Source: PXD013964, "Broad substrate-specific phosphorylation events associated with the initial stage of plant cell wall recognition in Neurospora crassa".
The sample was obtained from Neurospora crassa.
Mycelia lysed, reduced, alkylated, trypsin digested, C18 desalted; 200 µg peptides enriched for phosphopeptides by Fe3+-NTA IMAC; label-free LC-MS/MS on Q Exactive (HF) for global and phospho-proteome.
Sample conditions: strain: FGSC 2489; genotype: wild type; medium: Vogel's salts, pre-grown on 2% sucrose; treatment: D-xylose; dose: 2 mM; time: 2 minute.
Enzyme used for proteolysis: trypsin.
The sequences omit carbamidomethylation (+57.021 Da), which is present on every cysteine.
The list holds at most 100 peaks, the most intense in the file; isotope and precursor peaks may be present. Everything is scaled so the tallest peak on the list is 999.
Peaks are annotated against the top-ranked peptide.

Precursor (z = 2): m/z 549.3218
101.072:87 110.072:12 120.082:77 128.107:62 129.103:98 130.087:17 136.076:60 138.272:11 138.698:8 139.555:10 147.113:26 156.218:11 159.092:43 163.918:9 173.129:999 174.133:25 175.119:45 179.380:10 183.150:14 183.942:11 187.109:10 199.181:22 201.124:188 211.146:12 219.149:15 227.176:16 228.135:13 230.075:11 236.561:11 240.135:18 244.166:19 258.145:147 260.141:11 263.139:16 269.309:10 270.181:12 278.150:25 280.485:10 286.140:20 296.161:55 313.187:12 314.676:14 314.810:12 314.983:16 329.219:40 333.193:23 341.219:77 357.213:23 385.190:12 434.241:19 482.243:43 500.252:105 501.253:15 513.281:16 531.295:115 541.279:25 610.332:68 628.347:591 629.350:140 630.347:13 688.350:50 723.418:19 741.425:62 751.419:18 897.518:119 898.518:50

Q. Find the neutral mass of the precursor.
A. 1096.629 Da, obtained as 2 × (m/z − 1.00728).

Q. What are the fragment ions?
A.
* 129.10 = y1-H2O
* 130.09 = y1-NH3
* 147.11 = y1
* 159.09 = immonium W
* 173.13 = a2
* 174.13 = a2 isotope
* 183.15 = int(LP-CO)
* 201.12 = b2
* 211.15 = int(LP)
* 240.14 = b3-H2O
* 258.15 = b3
* 270.18 = int(GVL)
* 278.15 = int(PPT-H2O)
* 296.16 = int(PPT)
* 314.68 = y5^2
* 329.22 = a4
* 333.19 = y2
* 357.21 = b4
* 385.19 = int(PTW)
* 434.24 = y3
* 482.24 = int(PPTW)
* 513.28 = y4-H2O
* 531.30 = y4
* 610.33 = y5-H2O
* 628.35 = y5
* 629.35 = y5 isotope
* 723.42 = y6-H2O
* 741.43 = y6
* 897.52 = y8
* 898.52 = y8 isotope

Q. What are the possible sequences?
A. TVGVLPPTWK
Estimated confidence: 99%

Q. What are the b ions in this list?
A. b2, b3 and b4.

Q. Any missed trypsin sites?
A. No missed sites.